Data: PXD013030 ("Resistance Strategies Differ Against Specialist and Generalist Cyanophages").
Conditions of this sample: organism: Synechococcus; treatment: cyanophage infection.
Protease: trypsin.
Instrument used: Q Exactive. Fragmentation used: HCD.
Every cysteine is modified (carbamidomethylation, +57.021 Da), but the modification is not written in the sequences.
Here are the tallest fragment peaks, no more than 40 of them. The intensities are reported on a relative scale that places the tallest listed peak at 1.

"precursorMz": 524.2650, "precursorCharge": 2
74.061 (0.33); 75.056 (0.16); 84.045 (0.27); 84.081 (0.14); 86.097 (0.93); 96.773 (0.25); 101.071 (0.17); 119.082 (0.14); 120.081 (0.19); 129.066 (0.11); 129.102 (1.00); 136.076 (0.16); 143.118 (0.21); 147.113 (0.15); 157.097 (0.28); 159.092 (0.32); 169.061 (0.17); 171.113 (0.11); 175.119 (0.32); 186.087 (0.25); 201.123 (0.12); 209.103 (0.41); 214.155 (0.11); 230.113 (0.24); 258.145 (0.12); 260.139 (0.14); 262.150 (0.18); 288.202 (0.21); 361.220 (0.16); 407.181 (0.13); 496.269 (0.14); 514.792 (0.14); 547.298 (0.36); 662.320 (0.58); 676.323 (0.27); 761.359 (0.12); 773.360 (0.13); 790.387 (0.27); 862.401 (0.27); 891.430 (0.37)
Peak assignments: 175.119: y1 +R; 262.150: y2 +S; 361.220: y3 +V; 547.298: y4 +W; 662.320: y5 +D; 790.387: y6 +Q; 891.430: y7 +T; 157.097: b2 +GV; 258.145: b3 +T; 773.360: y6-NH3; 129.102: a2; 201.123: int VT; 230.113: int TQ; 74.061: imm(T); 84.045: imm(Q-NH3); 101.071: imm(Q); 159.092: imm(W)
Proposed peptide: GVTQDWVSR
Confidence: 99%
Modifications: none | Formula: C45H70N14O15 | Intensity explained: 51% | Precursor neutral mass: 1046.515 Da